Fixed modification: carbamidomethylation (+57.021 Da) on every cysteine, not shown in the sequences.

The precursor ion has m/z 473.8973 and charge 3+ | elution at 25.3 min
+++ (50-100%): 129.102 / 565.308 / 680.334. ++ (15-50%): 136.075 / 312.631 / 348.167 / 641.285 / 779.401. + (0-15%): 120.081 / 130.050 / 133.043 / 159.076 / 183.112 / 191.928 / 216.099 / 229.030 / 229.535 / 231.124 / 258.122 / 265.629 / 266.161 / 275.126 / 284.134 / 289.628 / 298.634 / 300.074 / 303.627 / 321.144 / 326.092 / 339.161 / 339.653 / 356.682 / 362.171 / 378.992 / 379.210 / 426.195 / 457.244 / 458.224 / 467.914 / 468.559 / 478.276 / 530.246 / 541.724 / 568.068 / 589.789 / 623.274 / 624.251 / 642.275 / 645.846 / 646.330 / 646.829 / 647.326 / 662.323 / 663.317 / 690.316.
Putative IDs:
- KHCSQVDSVRGF (99%)
Elemental formula: C59H94N20O19S; Monoisotopic mass: 1418.6725 Da; Explained intensity: 48%; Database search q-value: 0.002; Taxon: Homo sapiens; Observed mass: 1418.670 Da; Residues whose order the peaks leave open: K1-H2, S4-Q5, R10-F12
Matched peaks: 120.08 = immonium F, 133.04 = immonium C(cam), 216.10 = int SQ, 266.16 = b2, 312.63 = b5-NH3++, 321.14 = b5++, 379.21 = y3, 426.20 = b3, 478.28 = y4, 565.31 = y5, 623.27 = b5-H2O, 624.25 = b5-NH3, 641.29 = b5, 662.32 = y6-H2O, 680.33 = y6, 779.40 = y7

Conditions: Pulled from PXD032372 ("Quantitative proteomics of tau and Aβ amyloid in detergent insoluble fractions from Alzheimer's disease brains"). This one is from Homo sapiens. Recorded for this sample: material: frontal cortex; clinical group: Alzheimer's disease. Proteins were digested with Lys-N. Acquisition details: instrument Orbitrap Eclipse, fragmentation HCD.